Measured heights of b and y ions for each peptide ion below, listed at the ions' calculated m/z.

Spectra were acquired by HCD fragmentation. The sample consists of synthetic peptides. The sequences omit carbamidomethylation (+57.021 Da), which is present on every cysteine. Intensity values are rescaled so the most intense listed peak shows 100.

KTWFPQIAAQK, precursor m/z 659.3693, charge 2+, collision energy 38
755.441;100 = y7
417.246;51 = y4
530.330;35 = y5
346.208;29 = y3
147.113;26 = y1
902.509;25 = y8
788.409;21 = b6
563.298;18 = b4
275.171;15 = y2
230.150;13 = b2
378.224;9 = y7²⁺
658.388;7 = y6
1088.589;7 = y9
416.229;6 = b3
901.493;6 = b7
394.708;4 = b6²⁺
1189.636;4 = y10
660.350;3 = b5
972.530;3 = b8
1043.567;3 = b9

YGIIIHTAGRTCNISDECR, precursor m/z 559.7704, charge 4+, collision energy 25
691.670;100 = y18³⁺
672.663;31 = y17³⁺
634.969;21 = y16³⁺
770.336;17 = y13²⁺
597.274;12 = y15³⁺
221.092;10 = b2
666.251;10 = y5
838.865;9 = y14²⁺
559.579;7 = y14³⁺
719.812;7 = y12²⁺
729.370;6 = b13²⁺
895.407;6 = y15²⁺
553.287;4 = b15³⁺
175.119;3 = y1
335.150;3 = y2
579.219;3 = y4
684.293;3 = y11²⁺
334.176;2 = b3
349.205;2 = b6²⁺
464.192;2 = y3
486.582;2 = b13³⁺
1539.664;2 = y13
785.912;1 = b14²⁺
951.949;1 = y16²⁺

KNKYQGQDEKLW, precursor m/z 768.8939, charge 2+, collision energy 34
666.849;100 = b11²⁺
205.097;89 = y1
318.181;81 = y2
610.307;78 = b10²⁺
243.145;70 = b2
962.469;70 = b8
1091.512;67 = b9
371.240;59 = b3
662.362;37 = b5
446.276;33 = y3
534.303;26 = b4
847.442;26 = b7
1219.607;22 = b10
481.738;19 = b8²⁺
546.259;15 = b9²⁺
575.319;15 = y4
875.426;15 = y7
1166.548;15 = y9
719.383;11 = b6
690.346;7 = y5
1294.643;7 = y10
424.225;4 = b7²⁺
583.777;4 = y9²⁺
704.846;4 = y11²⁺
1003.484;4 = y8
1332.691;4 = b11

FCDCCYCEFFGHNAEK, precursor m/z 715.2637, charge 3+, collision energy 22
918.842;100 = y14²⁺
308.106;25 = b2
861.329;19 = y13²⁺
998.858;19 = y15²⁺
999.339;19 = b15²⁺
655.316;6 = y6
781.314;6 = y12²⁺
802.384;6 = y7

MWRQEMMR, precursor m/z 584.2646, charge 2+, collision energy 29
175.119;100 = y1
993.410;66 = b7
694.301;57 = y5
437.200;54 = y3
731.329;49 = b5
862.370;44 = b6
474.228;27 = b3
318.127;22 = b2
518.744;10 = y7²⁺
566.242;10 = y4
306.159;9 = y2

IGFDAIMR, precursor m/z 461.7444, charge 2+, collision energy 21
809.397;100 = y7
752.376;46 = y6
605.308;36 = y5
171.113;27 = b2
376.692;20 = y6²⁺
490.281;20 = y4
419.243;12 = y3
306.159;7 = y2
433.208;7 = b4
318.181;6 = b3
504.245;4 = b5
175.119;3 = y1
617.329;1 = b6

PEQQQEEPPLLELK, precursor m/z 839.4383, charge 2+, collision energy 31
809.513;100 = y7
355.161;33 = b3
869.364;29 = b7
227.103;24 = b2
260.197;20 = y2
483.220;19 = b4
1067.598;19 = y9
938.556;16 = y8
502.324;14 = y4
389.239;12 = y3
147.113;11 = y1
611.278;11 = b5
712.460;11 = y6
1195.657;11 = y10
740.321;9 = b6
1176.553;7 = b10
1323.715;6 = y11
966.416;4 = b8
1289.637;4 = b11
1418.680;4 = b12
726.391;3 = y12²⁺
615.408;2 = y5
1451.774;2 = y12

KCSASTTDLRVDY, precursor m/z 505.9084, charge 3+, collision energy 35
182.081;100 = y1
665.362;77 = y5
780.389;73 = y6
552.278;32 = y4
447.202;25 = b4
881.436;20 = y7
297.108;19 = y2
534.234;19 = b5
635.282;15 = b6
667.822;15 = b12²⁺
560.774;13 = b10²⁺
289.133;11 = b2
376.165;10 = b3
851.356;7 = b8
441.222;3 = y7²⁺
396.177;2 = y3
610.309;2 = b11²⁺
982.484;2 = y8
267.621;1 = b5²⁺
736.329;1 = b7

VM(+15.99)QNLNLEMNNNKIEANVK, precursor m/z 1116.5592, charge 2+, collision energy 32
560.304;100 = y5
1403.695;91 = y12
1274.652;81 = y11
1630.822;67 = y14
431.261;66 = y4
247.111;62 = b2
602.297;60 = b5
489.213;55 = b4
673.388;52 = y6
360.224;44 = y3
993.507;40 = y17²⁺
1516.779;39 = y13
1143.612;37 = y10
375.170;28 = b3
246.181;25 = y2
915.526;23 = y8
147.113;22 = y1
1067.025;20 = y18²⁺
1029.569;17 = y9
1857.949;17 = y16
815.914;14 = y14²⁺
929.478;14 = y16²⁺
958.466;14 = b8

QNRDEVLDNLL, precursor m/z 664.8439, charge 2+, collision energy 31
970.459;100 = b8
742.348;98 = b6
1084.502;80 = b9
855.432;69 = b7
485.733;57 = b8²⁺
643.279;47 = b5
599.297;29 = b10²⁺
542.755;20 = b9²⁺
245.186;19 = y2
428.220;18 = b7²⁺
371.678;12 = b6²⁺
132.102;10 = y1